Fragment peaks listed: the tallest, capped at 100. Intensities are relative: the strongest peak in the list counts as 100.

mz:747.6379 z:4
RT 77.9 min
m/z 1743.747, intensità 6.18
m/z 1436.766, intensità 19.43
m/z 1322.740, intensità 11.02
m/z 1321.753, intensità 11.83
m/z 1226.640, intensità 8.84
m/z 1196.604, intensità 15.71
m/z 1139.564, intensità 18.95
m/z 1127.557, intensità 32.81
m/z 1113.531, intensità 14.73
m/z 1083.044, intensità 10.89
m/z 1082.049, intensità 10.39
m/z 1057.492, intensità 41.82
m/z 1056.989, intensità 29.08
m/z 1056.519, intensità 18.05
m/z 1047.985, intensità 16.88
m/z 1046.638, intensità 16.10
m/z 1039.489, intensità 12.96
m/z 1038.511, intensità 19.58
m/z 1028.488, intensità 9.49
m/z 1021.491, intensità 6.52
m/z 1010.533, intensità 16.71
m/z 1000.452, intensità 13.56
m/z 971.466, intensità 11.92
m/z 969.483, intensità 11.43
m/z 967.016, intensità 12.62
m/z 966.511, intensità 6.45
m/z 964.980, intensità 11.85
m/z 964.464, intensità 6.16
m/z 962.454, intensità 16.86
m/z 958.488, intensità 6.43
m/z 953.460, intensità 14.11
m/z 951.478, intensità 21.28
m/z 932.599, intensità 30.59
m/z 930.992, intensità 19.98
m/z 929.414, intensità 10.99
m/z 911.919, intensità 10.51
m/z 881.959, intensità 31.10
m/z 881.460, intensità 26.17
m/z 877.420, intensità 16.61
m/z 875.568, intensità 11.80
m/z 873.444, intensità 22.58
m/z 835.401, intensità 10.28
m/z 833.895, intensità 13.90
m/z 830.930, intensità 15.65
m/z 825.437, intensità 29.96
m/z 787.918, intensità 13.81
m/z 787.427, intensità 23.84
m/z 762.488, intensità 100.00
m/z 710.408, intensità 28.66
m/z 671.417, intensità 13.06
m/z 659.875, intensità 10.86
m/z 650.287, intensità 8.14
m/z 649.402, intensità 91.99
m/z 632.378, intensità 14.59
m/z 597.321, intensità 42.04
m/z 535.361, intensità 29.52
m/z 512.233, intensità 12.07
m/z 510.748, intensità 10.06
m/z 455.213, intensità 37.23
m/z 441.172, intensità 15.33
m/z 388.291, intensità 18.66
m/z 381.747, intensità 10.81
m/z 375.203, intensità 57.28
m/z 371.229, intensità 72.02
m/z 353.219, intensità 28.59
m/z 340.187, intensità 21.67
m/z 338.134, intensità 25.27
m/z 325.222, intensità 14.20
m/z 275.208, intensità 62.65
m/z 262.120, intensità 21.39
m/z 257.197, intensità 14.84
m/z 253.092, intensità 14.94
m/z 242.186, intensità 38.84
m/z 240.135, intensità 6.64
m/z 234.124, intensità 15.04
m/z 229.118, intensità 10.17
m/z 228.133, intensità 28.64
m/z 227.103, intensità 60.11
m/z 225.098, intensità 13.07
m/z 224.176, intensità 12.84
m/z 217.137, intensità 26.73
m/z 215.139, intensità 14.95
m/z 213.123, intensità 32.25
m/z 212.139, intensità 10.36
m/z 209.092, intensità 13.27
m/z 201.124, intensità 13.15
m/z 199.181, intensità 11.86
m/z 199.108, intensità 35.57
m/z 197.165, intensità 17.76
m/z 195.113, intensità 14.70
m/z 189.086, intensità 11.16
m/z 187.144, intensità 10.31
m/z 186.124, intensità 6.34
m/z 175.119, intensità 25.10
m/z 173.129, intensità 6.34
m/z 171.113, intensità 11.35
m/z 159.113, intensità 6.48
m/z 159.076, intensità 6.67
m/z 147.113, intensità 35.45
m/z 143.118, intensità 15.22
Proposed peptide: KIEPELDGSSAVTSHDSSTNGLINFIKK (99%)
Formula: C129H211N35O46 | Monoisotopic mass: 2986.5247 Da | Error: -0.8 ppm | Bonds covered: 23 of 27 | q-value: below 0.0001 | Observed mass: 2986.522 Da | Order not fixed by the main ion series: K1-I2, P4-E5, G8-S9, S18-T19
Fragment matches: int AV-CO = 143.118; y1 = 147.113; int SA = 159.076; int AV = 171.113; int VT-CO = 173.129; int TS = 189.086; int EP-CO = 199.108; int VT = 201.124; int EP-H2O = 209.092; y5^3+ = 217.137; b2-H2O = 224.176; int SH = 225.098; int EP = 227.103; int IN = 228.133; int LD = 229.118; int NF-CO = 234.124; b2 = 242.186; int HD = 253.092; y2-H2O = 257.197; int NF = 262.120; y2 = 275.208; int IEP = 340.187; b3-H2O = 353.219; b3 = 371.229; int INF = 375.203; y6^2+ = 381.747; y3 = 388.291; int TSHD = 441.172; int PELD = 455.213; int PELDG = 512.233; y4 = 535.361; b5 = 597.321; y5-NH3 = 632.378; y5 = 649.402; b6 = 710.408; y6 = 762.488; y14^2+ = 787.427; b7 = 825.437; y15^2+ = 830.930; b16^2+ = 833.895; y7 = 875.568; b17^2+ = 877.420; y16^2+ = 881.460; y16^2+ M+1 = 881.959; b18-H2O^2+ = 911.919; y17^2+ = 930.992; y8 = 932.599; b9-H2O = 951.478; b19-H2O^2+ = 962.454; y18^2+ = 966.511; y18^2+ M+1 = 967.016; b9 = 969.483; b19^2+ = 971.466; b20^2+ = 1028.488; b10-H2O = 1038.511; b10-NH3 = 1039.489; y9 = 1046.638; b21-H2O^2+ = 1047.985; b10 = 1056.519; b21^2+ = 1056.989; b21^2+ M+1 = 1057.492; y21^2+ = 1082.049; b22^2+ = 1113.531; b11 = 1127.557; y22^2+ = 1139.564; b12 = 1226.640; y12 = 1321.753; y13 = 1436.766

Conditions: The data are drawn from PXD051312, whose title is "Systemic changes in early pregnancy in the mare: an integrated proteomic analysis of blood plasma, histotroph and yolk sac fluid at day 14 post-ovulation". The sample comes from Equus caballus. Protein cleavage by trypsin. Peptide fragmentation: HCD.